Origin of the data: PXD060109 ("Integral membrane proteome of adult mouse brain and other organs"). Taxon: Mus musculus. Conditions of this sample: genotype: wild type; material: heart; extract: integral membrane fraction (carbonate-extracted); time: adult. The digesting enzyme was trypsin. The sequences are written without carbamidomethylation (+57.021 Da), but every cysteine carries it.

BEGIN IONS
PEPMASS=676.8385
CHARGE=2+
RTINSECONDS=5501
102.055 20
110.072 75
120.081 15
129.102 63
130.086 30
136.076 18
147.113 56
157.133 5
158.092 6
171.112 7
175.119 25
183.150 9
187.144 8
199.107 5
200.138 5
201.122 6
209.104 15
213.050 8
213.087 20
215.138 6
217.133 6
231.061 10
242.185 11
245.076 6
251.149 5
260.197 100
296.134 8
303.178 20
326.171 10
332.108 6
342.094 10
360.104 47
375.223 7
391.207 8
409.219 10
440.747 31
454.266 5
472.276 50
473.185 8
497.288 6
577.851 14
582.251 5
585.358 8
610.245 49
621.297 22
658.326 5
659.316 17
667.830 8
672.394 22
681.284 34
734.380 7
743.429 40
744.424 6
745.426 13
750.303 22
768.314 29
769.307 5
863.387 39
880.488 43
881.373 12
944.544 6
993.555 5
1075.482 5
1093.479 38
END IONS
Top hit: [Formyl]-SDEIHASLPDLK
P(correct): 80%
Also possible: S[Formyl]DEIHASLPDLK, probability 10%
Protein match: MICOS complex subunit Mic27 (Apool, Q78IK4)
Protein positions: 204-215
Observed mass: 1351.662 Da
Annotated peaks, taking the likeliest candidate:
147.113 → y(1) +K
260.197 → y(2) +L
375.223 → y(3) +D
472.276 → y(4) +P
585.358 → y(5) +L
672.394 → y(6) +S
743.429 → y(7) +A
880.488 → y(8) +H
440.747 → y(8)++
497.288 → y(9)++ +I
231.061 → b(2) +[Formyl]-SD
360.104 → b(3) +E
473.185 → b(4) +I
610.245 → b(5) +H
681.284 → b(6) +A
768.314 → b(7) +S
1093.479 → b(10) +LPD
129.102 → y(1)-H2O
130.086 → y(1)-NH3
242.185 → y(2)-H2O
454.266 → y(4)-H2O
213.050 → b(2)-H2O
342.094 → b(3)-H2O
750.303 → b(7)-H2O
863.387 → b(8)-H2O
332.108 → a(3)
582.251 → a(5)
667.830 → precursor-H2O++
201.122 → internal SL
209.104 → internal HA
213.087 → internal PD
245.076 → internal DE
251.149 → internal IH
296.134 → internal HAS
326.171 → internal LPD
409.219 → internal IHAS
102.055 → imm. E
110.072 → imm. H